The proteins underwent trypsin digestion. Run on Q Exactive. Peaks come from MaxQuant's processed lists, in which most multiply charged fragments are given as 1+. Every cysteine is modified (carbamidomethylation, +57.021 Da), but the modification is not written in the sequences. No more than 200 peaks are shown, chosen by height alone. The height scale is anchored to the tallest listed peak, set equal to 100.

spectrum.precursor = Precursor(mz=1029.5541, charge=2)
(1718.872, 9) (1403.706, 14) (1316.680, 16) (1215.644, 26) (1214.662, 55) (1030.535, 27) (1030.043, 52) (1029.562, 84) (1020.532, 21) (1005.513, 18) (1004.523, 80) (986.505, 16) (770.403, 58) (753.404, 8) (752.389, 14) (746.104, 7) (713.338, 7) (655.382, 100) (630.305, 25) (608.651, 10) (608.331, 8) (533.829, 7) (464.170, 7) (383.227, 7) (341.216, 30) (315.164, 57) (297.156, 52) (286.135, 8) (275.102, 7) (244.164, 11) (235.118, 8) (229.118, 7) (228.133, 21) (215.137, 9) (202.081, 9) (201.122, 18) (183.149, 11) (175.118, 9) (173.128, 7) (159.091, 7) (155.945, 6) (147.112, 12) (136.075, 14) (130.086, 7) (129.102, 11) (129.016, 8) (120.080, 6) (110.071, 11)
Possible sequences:
#1 INSISDITPIPHN(deam)GTRPPK (0.99)
PTMs: deamidation on N13; Elemental formula: C90H148N26O29; Calculated mass: 2057.0906 Da
Interpreted peaks:
y1: 147.112
y2: 244.164
y3: 341.216
y6: 655.382
y9: 1004.523
y11: 1214.662
b2: 228.133
b3: 315.164
b6: 630.305
b13: 1403.706
y1-H2O: 129.102
y1-NH3: 130.086
y9-H2O: 986.505
b3-H2O: 297.156
prec-H2O++: 1020.532
int(SI-CO): 173.128
int(SI): 201.122
int(NS): 202.081
int(IT): 215.137
int(DI): 229.118
int(PH): 235.118
imm. H: 110.071